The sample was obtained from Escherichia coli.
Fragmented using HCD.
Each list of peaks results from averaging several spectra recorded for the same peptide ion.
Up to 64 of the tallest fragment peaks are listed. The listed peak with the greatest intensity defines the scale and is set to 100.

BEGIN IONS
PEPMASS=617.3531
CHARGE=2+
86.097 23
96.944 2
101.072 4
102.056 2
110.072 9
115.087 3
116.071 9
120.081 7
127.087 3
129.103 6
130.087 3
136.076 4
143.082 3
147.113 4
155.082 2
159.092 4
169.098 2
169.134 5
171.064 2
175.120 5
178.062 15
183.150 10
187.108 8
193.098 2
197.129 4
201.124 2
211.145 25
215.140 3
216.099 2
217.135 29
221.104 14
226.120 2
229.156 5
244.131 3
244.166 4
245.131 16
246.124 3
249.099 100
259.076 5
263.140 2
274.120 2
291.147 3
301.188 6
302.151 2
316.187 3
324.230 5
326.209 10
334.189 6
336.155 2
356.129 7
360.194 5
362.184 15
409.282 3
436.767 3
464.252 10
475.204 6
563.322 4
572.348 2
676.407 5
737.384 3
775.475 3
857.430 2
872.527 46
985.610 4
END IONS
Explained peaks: {"y1": 147.113, "y2": 244.166, "y3": 301.188, "y4": 464.252, "y5": 563.322, "y6": 676.407, "y7": 775.475, "y8": 872.527, "y8(2+)": 436.767, "y9": 985.610, "b2": 249.099, "b3": 362.184, "y1-18": 129.103, "y1-17": 130.087, "a2": 221.104, "a3": 334.189, "int(GP-28)": 127.087, "int(GP)": 155.082, "int(PV-28)": 169.134, "int(IP-28)": 183.150, "int(PV)": 197.129, "int(IP)": 211.145, "int(VY)": 263.140, "int(PVLV)": 409.282, "int(PVLVY)": 572.348, "imm L/I": 86.097, "imm H": 110.072, "imm Y": 136.076}
First choice: E(pyro)HIPVLVYGPK
Confidence: firm
Molecular formula: C60H92N14O14; Source protein: Phosphopentomutase (deoB, P0A6K6); Residues: 362-372; Stretches of unproven order: E1-H2